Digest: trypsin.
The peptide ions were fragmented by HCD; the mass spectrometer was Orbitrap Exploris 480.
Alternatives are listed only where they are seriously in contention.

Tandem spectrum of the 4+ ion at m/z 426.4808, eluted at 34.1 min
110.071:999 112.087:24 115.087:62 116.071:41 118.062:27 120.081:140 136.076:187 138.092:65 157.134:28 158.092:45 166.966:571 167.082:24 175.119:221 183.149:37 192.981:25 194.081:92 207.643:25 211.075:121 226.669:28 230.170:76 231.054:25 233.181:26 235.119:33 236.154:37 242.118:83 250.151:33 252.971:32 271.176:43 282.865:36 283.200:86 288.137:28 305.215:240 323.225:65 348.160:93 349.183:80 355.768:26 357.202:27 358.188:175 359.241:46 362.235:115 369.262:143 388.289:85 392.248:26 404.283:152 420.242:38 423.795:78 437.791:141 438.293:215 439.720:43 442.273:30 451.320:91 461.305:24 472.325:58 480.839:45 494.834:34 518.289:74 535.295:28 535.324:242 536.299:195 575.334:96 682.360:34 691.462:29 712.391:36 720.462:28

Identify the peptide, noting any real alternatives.
(tmtpro)-GHTDYIHCLALR (99%)

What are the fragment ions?
immonium H 110.071 | immonium R-NH3 112.087 | immonium Y 136.076 | y1-NH3 158.092 | y1 175.119 | b2++ 250.151 | y2-NH3 271.176 | internal CLA 288.137 | whole tag 305.215 | b4-H2O++ 349.183 | b4++ 358.188 | y3 359.241 | b1 362.235 | b5++ 439.720 | y4 472.325 | y5 575.334 | y6 712.391

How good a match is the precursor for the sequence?
Computed m/z 426.4809, giving -0.3 ppm error.

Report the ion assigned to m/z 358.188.
m/z 358.188, ion b4++, the first 4 residues (GHTD), charge 2+.

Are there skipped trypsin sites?
No site was missed.